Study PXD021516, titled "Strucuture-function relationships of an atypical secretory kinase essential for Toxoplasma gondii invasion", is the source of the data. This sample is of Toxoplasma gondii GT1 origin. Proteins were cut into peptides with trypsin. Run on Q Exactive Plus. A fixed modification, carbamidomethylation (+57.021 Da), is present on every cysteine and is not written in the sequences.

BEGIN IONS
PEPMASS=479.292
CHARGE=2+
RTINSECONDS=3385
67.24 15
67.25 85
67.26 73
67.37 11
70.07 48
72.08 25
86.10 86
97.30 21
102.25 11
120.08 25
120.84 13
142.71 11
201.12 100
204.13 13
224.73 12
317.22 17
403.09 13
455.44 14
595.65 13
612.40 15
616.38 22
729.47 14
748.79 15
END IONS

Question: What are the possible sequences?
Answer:
1. DLLLWLGK [near certain]

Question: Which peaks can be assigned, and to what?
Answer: 86.10 (imm(L/I)), 201.12 (a2), 204.13 (y2), 317.22 (y3), 616.38 (y5), 729.47 (y6)

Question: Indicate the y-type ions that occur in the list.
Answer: y2, y3, y5 and y6.

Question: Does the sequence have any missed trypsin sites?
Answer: No, none.

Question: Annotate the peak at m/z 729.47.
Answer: It is y6 at m/z 729.47: the last 6 residues (LLWLGK), charge 1+.